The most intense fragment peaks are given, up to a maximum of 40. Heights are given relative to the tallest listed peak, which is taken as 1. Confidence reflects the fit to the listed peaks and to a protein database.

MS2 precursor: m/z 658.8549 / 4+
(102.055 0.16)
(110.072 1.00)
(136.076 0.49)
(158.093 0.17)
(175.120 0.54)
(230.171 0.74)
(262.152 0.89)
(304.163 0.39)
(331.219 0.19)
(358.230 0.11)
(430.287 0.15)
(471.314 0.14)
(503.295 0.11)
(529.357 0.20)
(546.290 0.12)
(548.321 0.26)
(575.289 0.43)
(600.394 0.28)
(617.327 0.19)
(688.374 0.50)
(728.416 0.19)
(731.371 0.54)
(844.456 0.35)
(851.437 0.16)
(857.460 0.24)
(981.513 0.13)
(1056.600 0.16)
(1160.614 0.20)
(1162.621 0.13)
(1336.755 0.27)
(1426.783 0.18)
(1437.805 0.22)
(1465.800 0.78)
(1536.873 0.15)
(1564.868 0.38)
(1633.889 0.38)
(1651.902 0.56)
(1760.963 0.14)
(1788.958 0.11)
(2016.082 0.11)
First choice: [TMT6plex]-ESELYQK[TMT6plex]EVSHLNALEER
Confidence: high
Modified residues: a TMT 6/10/11-plex tag on the N-terminus and a TMT 6/10/11-plex tag on K7
Calculated monoisotopic mass: 2631.3910 Da
Bonds covered: 13 of 17
Residues whose order the peaks leave open: E1-E3, Q6-K7, L15-E16
Interpreted peaks: 110.072 -> imm(H) | 1465.800 -> b8 | 230.171 -> intact tag | 1651.902 -> b10 | 175.120 -> y1 | 731.371 -> y6 | 688.374 -> b4 | 136.076 -> imm(Y) | 575.289 -> b3 | 304.163 -> y2 | 1633.889 -> b10-H2O | 1564.868 -> b9 | 844.456 -> y7 | 1336.755 -> b7 | 1437.805 -> a8 | 331.219 -> a1 | 617.327 -> y5 | 158.093 -> y1-NH3 | 102.055 -> imm(E) | 851.437 -> b5 | 1536.873 -> a9 | 1760.963 -> a11 | 981.513 -> y8 | 546.290 -> y4 | 2016.082 -> b13 | 1788.958 -> b11

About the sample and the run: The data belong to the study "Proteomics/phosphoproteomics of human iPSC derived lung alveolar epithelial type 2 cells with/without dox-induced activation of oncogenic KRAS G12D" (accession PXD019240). The sample under study is from Homo sapiens. Conditions of this sample: strain: iPSC line with NKX2-1 GFP and SFTPC tdTomato reporters; material: iPSC-derived alveolar epithelial type 2 cells; genotype: doxycycline-inducible KRAS G12D in AAVS1; extract: whole proteome; tmt mix: doxycycline vs vehicle. Digestion was done with trypsin. The mass spectrometer was Q Exactive HF-X. Where isotope peaks gave a fragment's charge, it was converted to its singly charged m/z.